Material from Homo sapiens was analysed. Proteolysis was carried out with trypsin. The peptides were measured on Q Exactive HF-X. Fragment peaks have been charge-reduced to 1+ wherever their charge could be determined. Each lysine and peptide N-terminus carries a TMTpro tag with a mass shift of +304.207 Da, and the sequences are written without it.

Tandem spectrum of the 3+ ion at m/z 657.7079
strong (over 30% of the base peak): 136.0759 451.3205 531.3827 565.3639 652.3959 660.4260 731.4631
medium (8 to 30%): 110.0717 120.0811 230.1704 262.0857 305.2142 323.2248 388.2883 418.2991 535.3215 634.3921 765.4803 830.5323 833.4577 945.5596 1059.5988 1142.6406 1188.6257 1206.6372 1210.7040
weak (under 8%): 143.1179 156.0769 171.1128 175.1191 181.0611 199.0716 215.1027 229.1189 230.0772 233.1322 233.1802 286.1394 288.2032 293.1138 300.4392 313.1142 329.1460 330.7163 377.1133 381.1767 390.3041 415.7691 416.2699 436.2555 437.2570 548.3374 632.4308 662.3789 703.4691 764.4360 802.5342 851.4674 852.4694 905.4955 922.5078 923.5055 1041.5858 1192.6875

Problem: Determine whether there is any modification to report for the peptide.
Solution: Yes. On the peptide: oxidation on M8.

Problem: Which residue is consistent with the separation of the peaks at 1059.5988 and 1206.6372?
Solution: The residue matching the gap of 147.0384 is methionine (M) with oxidation, residue mass 147.0354.

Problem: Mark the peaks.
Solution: {"y1 +K": 451.3205, "y2 +N": 565.3639, "y3 +S": 652.3959, "y4 +L": 765.4803, "b1 +L": 418.2991, "b2 +I": 531.3827, "b3 +E": 660.4260, "b4 +A": 731.4631, "b5 +V": 830.5323, "b6 +D": 945.5596, "b7 +N": 1059.5988, "b8 +M[Oxidation]": 1206.6372, "y2-NH3": 548.3374, "b7-H2O": 1041.5858, "b8-CH4SO": 1142.6406, "b8-H2O": 1188.6257, "a1": 390.3041, "a3": 632.4308, "a4": 703.4691, "a5": 802.5342, "int. AV-CO": 143.1179, "int. AV": 171.1128, "int. VD": 215.1027, "int. DN": 230.0772, "int. NM[Oxidation]": 262.0857, "int. AVD": 286.1394, "int. VDN": 329.1460, "int. DNM[Oxidation]": 377.1133, "tag ion": 305.2142}

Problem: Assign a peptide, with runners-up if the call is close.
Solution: LIEAVDNM[Oxidation]LSNK
Conf.: 0.99
Runners-up: none found

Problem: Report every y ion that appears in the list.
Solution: y1, y2, y3 and y4.

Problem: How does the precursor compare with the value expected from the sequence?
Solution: We calculate m/z 657.7074, so the error is +0.8 ppm.